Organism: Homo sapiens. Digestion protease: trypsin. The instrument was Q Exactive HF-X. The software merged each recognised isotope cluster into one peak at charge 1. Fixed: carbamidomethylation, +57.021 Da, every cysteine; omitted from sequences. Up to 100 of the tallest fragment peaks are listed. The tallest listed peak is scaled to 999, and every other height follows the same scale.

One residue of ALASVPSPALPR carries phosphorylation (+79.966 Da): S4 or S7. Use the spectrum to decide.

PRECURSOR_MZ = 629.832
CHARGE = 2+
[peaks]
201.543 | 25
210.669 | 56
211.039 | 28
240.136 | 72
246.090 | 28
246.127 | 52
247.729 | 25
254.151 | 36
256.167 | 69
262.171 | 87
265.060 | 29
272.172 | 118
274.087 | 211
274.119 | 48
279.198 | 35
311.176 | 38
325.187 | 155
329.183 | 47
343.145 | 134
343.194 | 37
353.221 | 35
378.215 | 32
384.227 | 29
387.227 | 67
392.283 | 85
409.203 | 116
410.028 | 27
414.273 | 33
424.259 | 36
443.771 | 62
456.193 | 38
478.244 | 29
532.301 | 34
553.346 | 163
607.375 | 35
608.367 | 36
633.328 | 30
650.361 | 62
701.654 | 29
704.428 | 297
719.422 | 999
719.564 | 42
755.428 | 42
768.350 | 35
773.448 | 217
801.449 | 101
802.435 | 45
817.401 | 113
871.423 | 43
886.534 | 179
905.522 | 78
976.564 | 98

The peptide is ALASVPS(+79.97)PALPR, with the modification on S7. ion(s): b4 at 343.194, y7++ at 409.203 and y7 at 817.401 | fits: S7 | does not fit: S4.

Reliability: 99%
Matched peaks: 256.167 b3 | 265.060 PS(+79.97) internal | 272.172 y2 | 325.187 b4-H2O | 343.194 b4 | 409.203 y7++ | 424.259 b5-H2O | 553.346 y5 | 719.422 y7-H3PO4 | 817.401 y7 | 905.522 y9-H3PO4 | 976.564 y10-H3PO4